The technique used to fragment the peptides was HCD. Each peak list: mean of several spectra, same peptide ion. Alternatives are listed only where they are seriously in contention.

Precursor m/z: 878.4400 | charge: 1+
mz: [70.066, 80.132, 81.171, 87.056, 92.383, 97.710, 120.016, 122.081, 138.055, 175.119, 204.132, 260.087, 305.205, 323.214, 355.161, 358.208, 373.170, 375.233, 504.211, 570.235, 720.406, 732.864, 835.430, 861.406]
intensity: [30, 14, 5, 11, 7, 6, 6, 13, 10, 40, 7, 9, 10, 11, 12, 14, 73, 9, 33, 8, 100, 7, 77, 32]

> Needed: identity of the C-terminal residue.
That is arginine (R).

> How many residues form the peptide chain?
Peptide length = 7 residues.

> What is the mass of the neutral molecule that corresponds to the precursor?
877.433 Da, where the mass equals 1 times (m/z − 1.00728).

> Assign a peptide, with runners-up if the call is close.
(carb)-DTLMISR (near certain)

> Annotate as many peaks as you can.
175.119 is y1 | 260.087 is b2 | 373.170 is b3 | 375.233 is y3 | 504.211 is b4 | 720.406 is y6 | 861.406 is prec-NH3

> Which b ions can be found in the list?
b2, b3 and b4.

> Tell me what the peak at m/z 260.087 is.
For m/z 260.087, the assignment is b2: the first 2 residues (DT), charge 1+.